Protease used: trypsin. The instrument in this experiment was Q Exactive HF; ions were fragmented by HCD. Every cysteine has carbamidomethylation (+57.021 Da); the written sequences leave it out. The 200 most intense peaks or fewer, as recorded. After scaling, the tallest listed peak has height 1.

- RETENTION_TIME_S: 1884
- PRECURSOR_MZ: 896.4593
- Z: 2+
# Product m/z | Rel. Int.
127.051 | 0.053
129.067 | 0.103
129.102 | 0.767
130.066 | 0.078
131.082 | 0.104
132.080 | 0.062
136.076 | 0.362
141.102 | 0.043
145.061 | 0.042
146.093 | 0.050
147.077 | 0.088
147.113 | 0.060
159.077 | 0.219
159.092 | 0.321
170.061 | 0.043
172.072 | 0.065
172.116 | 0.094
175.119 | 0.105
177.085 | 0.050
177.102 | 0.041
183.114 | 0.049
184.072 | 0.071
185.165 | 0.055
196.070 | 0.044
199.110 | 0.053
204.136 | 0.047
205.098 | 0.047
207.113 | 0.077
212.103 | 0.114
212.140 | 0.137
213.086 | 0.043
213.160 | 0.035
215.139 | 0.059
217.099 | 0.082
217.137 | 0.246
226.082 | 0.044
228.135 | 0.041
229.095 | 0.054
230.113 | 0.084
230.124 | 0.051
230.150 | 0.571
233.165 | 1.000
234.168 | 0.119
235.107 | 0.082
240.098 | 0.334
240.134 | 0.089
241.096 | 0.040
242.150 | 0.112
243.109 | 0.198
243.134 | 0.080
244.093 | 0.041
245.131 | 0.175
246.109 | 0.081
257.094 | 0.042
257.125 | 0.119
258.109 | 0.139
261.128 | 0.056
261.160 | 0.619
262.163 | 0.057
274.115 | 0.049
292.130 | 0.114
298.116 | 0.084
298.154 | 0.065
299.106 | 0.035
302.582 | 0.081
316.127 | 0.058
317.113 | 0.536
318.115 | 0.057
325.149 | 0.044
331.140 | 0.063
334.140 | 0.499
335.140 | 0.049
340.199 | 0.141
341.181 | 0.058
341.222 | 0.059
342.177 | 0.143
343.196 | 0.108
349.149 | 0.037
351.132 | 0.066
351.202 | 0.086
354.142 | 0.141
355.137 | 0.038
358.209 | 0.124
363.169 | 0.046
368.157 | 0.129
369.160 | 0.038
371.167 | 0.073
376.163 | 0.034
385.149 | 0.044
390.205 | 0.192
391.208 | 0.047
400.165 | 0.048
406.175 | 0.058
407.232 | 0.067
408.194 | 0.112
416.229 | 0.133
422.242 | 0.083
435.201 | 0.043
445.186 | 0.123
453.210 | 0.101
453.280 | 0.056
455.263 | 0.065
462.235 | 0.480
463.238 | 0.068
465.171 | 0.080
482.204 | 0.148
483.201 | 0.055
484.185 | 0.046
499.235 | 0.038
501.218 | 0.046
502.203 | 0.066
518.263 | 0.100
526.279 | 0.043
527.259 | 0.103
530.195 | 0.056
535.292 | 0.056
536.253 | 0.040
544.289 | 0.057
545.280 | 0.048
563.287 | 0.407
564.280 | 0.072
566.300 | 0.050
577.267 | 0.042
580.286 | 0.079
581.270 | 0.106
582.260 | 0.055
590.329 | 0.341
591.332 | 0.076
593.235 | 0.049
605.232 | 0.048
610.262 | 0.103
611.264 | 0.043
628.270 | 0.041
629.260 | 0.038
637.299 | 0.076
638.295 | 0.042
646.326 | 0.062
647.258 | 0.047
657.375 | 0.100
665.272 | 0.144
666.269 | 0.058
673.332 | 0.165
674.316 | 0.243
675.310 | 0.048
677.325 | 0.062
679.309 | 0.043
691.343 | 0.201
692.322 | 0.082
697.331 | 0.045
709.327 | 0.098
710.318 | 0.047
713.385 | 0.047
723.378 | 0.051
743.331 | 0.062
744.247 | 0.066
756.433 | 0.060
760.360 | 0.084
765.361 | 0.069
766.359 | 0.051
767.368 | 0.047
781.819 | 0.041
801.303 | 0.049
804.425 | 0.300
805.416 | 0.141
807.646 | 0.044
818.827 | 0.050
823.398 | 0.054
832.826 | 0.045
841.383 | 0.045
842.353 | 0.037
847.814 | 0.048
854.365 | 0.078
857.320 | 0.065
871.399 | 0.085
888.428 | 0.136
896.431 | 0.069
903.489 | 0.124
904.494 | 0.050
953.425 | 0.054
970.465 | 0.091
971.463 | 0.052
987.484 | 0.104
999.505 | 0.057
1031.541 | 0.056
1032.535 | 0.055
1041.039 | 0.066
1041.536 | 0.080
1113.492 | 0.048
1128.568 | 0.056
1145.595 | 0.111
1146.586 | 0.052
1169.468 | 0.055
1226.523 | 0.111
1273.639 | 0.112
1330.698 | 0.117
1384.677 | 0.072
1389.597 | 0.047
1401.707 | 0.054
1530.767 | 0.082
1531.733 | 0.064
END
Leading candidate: FLEQQNQVLETKWE
Posterior probability: 90%
Alternatives: -
PTMs: none
Chemical formula: C81H122N20O26
Calculated mass: 1790.8839 Da
Mass error: +11.2 ppm
Matched intensity: 28%
Neutral mass: 1790.904 Da
Cleavage: one end was not made by the enzyme
Residues whose order the peaks leave open: F1-L2, W13-E14
Fragment matches:
- y2, 334.140
- y3, 462.235
- y4, 563.287
- y5, 692.322
- y6, 805.416
- y12, 1531.733
- b2, 261.160
- b3, 390.205
- b4, 518.263
- b5, 646.326
- b6, 760.360
- b7, 888.428
- b8, 987.484
- y2-18, 316.127
- y4-18, 545.280
- y5-18, 674.316
- y5-17, 675.310
- y9-18, 1128.568
- y11-18, 1384.677
- b6-17, 743.331
- b7-17, 871.399
- b8-17, 970.465
- a2, 233.165
- int. NQV, 342.177
- int. QQN, 371.167
- int. TKW, 416.229
- int. NQVL, 455.263
- immonium W, 159.092
- a2 isotope, 234.168
- b2 isotope, 262.163
- y2 isotope, 335.140
- b3 isotope, 391.208
- y3 isotope, 463.238
- b8-17 isotope, 971.463